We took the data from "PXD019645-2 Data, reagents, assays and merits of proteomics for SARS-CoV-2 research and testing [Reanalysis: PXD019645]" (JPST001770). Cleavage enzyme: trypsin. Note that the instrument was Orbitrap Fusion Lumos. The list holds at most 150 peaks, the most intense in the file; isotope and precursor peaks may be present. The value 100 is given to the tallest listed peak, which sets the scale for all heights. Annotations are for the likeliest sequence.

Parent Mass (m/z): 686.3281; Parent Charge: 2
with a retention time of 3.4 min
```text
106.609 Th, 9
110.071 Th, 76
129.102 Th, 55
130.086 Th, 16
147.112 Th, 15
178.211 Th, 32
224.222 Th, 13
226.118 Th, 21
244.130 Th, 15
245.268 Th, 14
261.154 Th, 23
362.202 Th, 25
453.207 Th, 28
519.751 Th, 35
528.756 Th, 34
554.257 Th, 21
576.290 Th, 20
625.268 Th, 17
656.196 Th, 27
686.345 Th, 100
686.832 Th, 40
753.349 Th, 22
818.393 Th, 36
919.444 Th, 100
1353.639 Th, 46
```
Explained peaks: 147.112 (y1+ +K); 261.154 (y2+ +N); 362.202 (y3+ +T); 818.393 (y7+); 919.444 (y8+ +T); 528.756 (y9++ +H); 453.207 (b4+); 554.257 (b5+ +T); 753.349 (b7+ +AQ); 129.102 (y1-H2O+); 130.086 (y1-NH3+); 244.130 (y2-NH3+); 519.751 (y9-H2O++); 576.290 (y10-H2O++); 110.071 (Imm-H)
Peptide: DSLHTAQQETNK
Match probability: 99%
Alternatives: n/a
Modifications: none; Molecular formula: C55H90N18O23; Calculated monoisotopic mass: 1370.6426 Da; Share of listed intensity explained: 62%; Bonds covered: 7 of 11